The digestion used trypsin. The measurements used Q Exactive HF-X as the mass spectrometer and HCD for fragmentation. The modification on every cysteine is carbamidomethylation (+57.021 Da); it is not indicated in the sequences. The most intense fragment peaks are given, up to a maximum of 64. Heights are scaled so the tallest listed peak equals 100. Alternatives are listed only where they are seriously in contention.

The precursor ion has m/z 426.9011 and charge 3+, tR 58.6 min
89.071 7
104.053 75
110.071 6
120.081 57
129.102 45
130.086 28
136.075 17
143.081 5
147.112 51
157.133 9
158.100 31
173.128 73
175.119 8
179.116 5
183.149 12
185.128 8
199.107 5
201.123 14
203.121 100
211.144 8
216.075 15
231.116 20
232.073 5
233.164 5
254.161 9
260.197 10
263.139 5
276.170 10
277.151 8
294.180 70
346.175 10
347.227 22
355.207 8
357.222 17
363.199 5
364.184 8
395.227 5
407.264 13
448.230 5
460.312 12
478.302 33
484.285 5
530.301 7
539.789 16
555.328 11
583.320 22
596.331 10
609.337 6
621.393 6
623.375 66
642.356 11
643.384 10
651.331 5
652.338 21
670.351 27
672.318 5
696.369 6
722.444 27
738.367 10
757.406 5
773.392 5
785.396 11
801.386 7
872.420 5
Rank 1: SLRPESMAIFK (prob. 0.99)
Calculated mass: 1277.6802 Da
Backbone bonds with an ion: 9 of 10
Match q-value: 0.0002
Measured neutral mass: 1277.681 Da
Matched peaks: y1+ 147.112; y2+ 294.180; y3+ 407.264; y4+ 478.302; y5+ 609.337; y6+ 696.369; y9++ 539.789; y10++ 596.331; b2+ 201.123; b3+ 357.222; b3++ 179.116; b5+ 583.320; b6+ 670.351; b7+ 801.386; b8+ 872.420; y1-H2O+ 129.102; y1-NH3+ 130.086; y2-H2O+ 276.170; y2-NH3+ 277.151; b6-H2O+ 652.338; a2+ 173.128; a6+ 642.356; a7+ 773.392; int. AI-CO 157.133; int. AI 185.128; int. RP 254.161; imm M 104.053; imm F 120.081